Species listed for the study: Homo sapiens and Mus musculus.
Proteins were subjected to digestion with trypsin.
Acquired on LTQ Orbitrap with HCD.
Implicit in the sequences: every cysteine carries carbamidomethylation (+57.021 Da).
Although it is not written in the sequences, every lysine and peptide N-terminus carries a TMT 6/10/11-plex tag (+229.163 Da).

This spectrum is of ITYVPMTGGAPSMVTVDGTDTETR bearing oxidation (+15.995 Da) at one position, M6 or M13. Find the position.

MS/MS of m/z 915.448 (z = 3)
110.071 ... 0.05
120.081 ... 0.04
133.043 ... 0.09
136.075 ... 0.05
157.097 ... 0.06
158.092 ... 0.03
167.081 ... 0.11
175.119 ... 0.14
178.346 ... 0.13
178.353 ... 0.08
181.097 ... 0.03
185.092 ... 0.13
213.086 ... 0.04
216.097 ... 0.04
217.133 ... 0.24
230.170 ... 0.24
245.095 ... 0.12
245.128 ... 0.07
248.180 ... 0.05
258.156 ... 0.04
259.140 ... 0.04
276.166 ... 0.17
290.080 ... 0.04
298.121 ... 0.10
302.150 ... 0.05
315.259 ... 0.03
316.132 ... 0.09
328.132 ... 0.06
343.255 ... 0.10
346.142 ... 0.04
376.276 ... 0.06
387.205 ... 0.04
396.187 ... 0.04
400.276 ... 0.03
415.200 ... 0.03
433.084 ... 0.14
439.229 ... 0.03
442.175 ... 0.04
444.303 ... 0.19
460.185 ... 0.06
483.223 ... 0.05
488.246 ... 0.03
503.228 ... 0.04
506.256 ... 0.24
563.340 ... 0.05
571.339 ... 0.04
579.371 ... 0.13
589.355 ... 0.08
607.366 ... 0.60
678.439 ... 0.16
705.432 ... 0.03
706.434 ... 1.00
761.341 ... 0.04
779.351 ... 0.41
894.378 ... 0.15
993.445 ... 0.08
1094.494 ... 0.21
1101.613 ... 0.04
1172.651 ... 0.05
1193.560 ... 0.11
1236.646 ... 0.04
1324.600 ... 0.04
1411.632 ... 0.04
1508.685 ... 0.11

Site assignment: M6 (ITYVPM(ox)TGGAPSMVTVDGTDTETR). Evidence: b10 at 1236.646, y12 at 1324.600 and y14 at 1508.685. Fits M6. Does not fit M13.

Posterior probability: 99%
Matched peaks: 136.075 [imm Y], 157.097 [int. PS-CO], 158.092 [y1-NH3], 167.081 [int. PS-H2O], 175.119 [y1], 185.092 [int. PS], 216.097 [int. TGG], 230.170 [tag ion], 245.095 [int. PM(ox)], 258.156 [y2-H2O], 259.140 [y2-NH3], 276.166 [y2], 298.121 [int. PSM-H2O], 315.259 [a1], 316.132 [int. PSM], 328.132 [int. PM(ox)T-H2O], 343.255 [b1], 346.142 [int. PM(ox)T], 415.200 [int. PSMV], 444.303 [b2], 460.185 [int. PM(ox)TGG], 488.246 [y4-H2O], 506.256 [y4], 579.371 [a3], 589.355 [b3-H2O], 607.366 [b3], 678.439 [a4], 706.434 [b4], 761.341 [y7-H2O], 779.351 [y7], 894.378 [y8], 993.445 [y9], 1094.494 [y10], 1101.613 [b9-CH4SO], 1172.651 [b10-CH4SO], 1193.560 [y11], 1236.646 [b10], 1324.600 [y12], 1411.632 [y13], 1508.685 [y14]